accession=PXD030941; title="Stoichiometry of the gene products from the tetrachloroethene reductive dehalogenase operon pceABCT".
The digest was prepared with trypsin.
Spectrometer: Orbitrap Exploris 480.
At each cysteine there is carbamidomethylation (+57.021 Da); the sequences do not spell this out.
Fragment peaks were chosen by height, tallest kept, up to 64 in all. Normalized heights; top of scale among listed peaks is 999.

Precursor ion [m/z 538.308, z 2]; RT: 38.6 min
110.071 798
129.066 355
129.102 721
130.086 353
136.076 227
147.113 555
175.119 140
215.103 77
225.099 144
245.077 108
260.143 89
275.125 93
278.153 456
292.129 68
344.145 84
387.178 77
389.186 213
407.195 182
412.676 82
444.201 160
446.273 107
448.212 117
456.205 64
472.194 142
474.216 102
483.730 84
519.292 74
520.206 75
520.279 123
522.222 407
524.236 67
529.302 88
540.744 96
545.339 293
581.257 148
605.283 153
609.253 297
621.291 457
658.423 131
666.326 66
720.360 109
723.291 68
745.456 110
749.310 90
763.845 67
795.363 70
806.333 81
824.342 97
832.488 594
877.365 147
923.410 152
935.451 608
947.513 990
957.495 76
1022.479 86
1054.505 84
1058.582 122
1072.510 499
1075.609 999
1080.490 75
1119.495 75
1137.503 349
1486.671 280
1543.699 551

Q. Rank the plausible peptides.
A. {"KDSSIVVATR": "confident"}

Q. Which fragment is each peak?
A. 175.119 y1 +R, 446.273 y4 +VAT, 545.339 y5 +V, 658.423 y6 +I, 745.456 y7 +S, 832.488 y8 +S, 947.513 y9 +D, 529.302 prec-H2O++, 1075.609 prec
Apparently also in the isolation window: AGGGYHHGGTVVDEMK (3+), giving 129.066 b2, 147.113 y1, 278.153 y2, 407.195 y3, 522.222 y4, 621.291 y5, 720.360 y6, 935.451 y9, 1072.510 y10, 1486.671 y14, 1543.699 y15